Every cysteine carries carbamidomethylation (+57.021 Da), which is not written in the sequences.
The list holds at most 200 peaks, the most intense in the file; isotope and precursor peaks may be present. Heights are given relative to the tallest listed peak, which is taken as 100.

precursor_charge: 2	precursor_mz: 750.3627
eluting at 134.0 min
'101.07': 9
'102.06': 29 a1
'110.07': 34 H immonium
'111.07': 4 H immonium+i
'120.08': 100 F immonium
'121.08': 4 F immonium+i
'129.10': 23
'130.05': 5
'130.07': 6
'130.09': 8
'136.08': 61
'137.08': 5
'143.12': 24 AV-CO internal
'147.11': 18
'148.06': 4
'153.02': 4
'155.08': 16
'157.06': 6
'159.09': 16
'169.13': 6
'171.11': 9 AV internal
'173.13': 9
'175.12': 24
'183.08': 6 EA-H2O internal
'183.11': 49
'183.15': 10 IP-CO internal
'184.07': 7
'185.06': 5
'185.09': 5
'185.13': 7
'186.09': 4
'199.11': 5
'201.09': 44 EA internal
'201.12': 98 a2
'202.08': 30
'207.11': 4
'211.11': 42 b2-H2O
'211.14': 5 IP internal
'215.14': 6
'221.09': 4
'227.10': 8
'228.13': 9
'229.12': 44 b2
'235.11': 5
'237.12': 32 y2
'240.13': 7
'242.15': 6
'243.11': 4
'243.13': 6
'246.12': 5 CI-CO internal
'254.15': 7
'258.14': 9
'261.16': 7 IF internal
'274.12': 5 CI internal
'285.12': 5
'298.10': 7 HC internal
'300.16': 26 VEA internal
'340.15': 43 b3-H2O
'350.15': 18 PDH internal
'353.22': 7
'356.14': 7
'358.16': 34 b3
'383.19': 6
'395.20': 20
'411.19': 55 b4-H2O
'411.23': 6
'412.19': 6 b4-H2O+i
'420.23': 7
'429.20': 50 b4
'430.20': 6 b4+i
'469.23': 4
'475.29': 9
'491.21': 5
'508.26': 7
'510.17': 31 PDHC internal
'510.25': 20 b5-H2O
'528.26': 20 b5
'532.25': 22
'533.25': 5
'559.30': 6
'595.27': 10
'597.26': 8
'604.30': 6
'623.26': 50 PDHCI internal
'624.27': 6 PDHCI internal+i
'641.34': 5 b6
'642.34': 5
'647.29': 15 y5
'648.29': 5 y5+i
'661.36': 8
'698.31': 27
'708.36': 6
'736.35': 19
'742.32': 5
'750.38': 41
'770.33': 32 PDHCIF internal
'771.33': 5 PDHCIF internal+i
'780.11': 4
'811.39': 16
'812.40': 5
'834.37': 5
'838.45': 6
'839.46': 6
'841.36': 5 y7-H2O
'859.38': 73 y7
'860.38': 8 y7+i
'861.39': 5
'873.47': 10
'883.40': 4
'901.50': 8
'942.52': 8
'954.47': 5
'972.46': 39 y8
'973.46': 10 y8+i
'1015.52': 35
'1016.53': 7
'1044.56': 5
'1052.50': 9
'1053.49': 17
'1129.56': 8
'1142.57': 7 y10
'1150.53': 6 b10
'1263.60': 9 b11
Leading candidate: EVEAVIPDHCIFA
Conf.: confident
Modified residues: only the fixed ones
Formula: C67H102N16O21S
Calculated monoisotopic mass: 1498.7126 Da
Matched intensity: 57%
Cleavages seen: 8 of 12
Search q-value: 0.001
Source protein: Trifunctional enzyme subunit alpha, mitochondrial (HADHA, P40939)
Residues: 461-473
Neutral mass: 1498.711 Da
Stretches of unproven order: E1-V2, P7-D8, H9-C10, F12-A13

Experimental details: Origin (species): Homo sapiens. Conditions of this sample: material: tumor tissue; clinical group: papillary craniopharyngioma. Digestion was done with trypsin. Mass spectrometer Q Exactive Plus, fragmentation HCD.